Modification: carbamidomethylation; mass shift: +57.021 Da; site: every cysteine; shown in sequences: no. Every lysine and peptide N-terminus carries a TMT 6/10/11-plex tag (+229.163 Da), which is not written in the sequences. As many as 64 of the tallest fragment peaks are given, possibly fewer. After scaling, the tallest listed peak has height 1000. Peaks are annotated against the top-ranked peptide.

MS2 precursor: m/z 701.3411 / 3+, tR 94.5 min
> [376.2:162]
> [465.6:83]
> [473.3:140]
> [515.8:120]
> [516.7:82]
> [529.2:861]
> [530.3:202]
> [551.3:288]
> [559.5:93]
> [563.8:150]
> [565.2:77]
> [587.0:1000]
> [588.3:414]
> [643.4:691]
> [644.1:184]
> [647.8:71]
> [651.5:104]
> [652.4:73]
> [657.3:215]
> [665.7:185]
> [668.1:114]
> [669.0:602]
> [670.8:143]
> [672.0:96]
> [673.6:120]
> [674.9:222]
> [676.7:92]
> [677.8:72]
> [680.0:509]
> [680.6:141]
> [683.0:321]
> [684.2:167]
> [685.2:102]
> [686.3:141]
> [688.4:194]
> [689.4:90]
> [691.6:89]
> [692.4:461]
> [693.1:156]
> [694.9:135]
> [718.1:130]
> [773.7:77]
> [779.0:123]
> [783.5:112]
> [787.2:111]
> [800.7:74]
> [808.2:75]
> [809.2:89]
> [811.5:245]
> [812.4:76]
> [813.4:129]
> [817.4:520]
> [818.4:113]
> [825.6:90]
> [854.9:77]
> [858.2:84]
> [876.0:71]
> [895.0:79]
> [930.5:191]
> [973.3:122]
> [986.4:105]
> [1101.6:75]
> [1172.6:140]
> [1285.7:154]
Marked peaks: 587.0 (b11 2+), 529.2 (y4), 643.4 (b12 2+), 817.4 (y6), 588.3 (b4), 551.3 (b10 2+), 657.3 (y5), 530.3 (y4 isotope), 930.5 (y7), 1285.7 (b12), 1172.6 (b11), 813.4 (b7), 515.8 (b9 2+), 818.4 (y6 isotope), 565.2 (y10 2+), 1101.6 (b10)
Suggested sequence: TSGLPGACGAAICQPPCR
Est. probability: 99%
Runners-up: -
PTMs: only the fixed ones
Formula: C83[13C]4H145N26[15N]O27S3
Precursor mass error: -2.6 ppm
Share of listed intensity explained: 42%
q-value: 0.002
Taxon: Homo sapiens
Precursor neutral mass: 2101.001 Da

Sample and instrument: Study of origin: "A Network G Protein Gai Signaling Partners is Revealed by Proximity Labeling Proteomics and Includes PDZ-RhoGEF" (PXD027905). organism=Homo sapiens. Proteolysis: trypsin. Recorded with CID fragmentation (instrument: Orbitrap Fusion). MS2 resolution: low (0.5 m/z tolerance).